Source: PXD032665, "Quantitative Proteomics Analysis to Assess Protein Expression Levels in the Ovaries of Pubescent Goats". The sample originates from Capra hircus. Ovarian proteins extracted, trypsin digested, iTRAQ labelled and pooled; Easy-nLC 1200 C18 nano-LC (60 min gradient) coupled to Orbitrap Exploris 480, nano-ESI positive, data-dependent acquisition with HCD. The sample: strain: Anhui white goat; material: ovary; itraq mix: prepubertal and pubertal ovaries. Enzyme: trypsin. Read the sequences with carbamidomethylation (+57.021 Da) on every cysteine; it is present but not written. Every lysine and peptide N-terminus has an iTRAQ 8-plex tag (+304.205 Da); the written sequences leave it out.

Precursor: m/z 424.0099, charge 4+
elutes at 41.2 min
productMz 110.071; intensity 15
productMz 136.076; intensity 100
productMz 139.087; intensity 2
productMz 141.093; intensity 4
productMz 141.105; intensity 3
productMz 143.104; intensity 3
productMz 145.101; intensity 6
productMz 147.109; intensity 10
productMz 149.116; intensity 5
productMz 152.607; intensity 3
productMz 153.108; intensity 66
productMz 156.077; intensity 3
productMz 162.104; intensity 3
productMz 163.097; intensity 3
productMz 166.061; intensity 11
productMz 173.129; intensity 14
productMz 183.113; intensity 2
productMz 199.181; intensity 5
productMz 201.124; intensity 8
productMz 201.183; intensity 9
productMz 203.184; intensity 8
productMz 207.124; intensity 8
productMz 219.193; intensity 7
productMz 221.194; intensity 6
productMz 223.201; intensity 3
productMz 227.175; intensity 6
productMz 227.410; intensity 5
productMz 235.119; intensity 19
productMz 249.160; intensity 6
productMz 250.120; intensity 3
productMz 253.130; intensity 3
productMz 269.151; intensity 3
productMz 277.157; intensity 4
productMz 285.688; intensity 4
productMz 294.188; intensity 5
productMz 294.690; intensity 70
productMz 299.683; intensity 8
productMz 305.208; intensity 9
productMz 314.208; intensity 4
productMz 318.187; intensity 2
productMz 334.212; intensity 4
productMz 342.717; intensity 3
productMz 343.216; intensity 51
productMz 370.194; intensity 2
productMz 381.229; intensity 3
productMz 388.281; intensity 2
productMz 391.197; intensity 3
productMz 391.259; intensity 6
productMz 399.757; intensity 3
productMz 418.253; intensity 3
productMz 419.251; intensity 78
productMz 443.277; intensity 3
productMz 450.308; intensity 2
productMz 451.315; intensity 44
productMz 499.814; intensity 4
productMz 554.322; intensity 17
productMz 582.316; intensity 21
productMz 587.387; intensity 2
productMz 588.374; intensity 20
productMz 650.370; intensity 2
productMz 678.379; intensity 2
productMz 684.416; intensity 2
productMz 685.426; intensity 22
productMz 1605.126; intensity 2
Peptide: NYLLSLPHK
Probability: 99%
Mods: only the fixed ones
Formula: C65[13C]14H129N19[15N]2O19
Error: -4.7 ppm
Backbone bonds with an ion: 8 of 8
Neutral mass: 1692.010 Da
Assigned peaks: 451.315 y(1)+, 588.374 y(2)+, 294.690 y(2)++, 685.426 y(3)+, 343.216 y(3)++, 399.757 y(4)++, 443.277 y(5)++, 499.814 y(6)++, 419.251 b(1)+, 582.316 b(2)+, 678.379 b(3)-NH3+, 391.259 a(1)+, 554.322 a(2)+, 199.181 internal-LL-CO, 207.124 internal-PH-CO, 227.175 internal-LL, 235.119 internal-PH, 110.071 H immonium, 136.076 Y immonium, 305.208 intact tag